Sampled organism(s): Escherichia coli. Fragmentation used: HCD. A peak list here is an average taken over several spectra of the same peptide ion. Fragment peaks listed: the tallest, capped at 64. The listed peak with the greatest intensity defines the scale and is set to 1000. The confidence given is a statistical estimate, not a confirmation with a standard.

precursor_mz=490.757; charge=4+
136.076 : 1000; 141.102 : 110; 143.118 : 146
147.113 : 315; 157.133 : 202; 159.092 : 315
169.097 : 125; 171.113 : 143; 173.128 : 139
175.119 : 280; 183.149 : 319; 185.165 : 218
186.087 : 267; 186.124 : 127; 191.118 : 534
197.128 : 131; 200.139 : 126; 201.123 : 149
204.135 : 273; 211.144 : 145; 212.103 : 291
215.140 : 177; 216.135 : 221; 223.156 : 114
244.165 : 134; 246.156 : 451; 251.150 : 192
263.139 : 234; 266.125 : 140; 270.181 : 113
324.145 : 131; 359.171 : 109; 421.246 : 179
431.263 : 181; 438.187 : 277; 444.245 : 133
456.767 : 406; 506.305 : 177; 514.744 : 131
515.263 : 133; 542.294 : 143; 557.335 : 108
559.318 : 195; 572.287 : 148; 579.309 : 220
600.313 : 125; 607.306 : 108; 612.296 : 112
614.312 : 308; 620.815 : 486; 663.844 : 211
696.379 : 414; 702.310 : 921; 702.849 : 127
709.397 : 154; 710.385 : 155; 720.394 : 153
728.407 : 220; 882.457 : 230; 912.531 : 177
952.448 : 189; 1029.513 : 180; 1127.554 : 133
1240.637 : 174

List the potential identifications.
ISKLDYPNFWHQGNLK, 99%

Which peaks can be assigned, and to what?
| m/z | ion |
|---|---|
| 147.113 | y1 |
| 431.263 | y4 |
| 216.135 | y4^2 |
| 559.318 | y5 |
| 696.379 | y6 |
| 882.457 | y7 |
| 1029.513 | y8 |
| 515.263 | y8^2 |
| 572.287 | y9^2 |
| 1240.637 | y10 |
| 620.815 | y10^2 |
| 201.123 | b2 |
| 557.335 | b5 |
| 720.394 | b6 |
| 542.294 | y5-17 |
| 612.296 | y10-17^2 |
| 173.128 | a2 |
| 359.171 | internal PNF |
| 444.245 | internal SKLD |
| 136.076 | imm(Y) |
| 159.092 | imm(W) |

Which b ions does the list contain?
b2, b5 and b6.

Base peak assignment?
m/z 136.076: imm(Y), the immonium ion of tyrosine.

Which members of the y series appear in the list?
y1, y4, y5, y6, y7, y8, y9 and y10.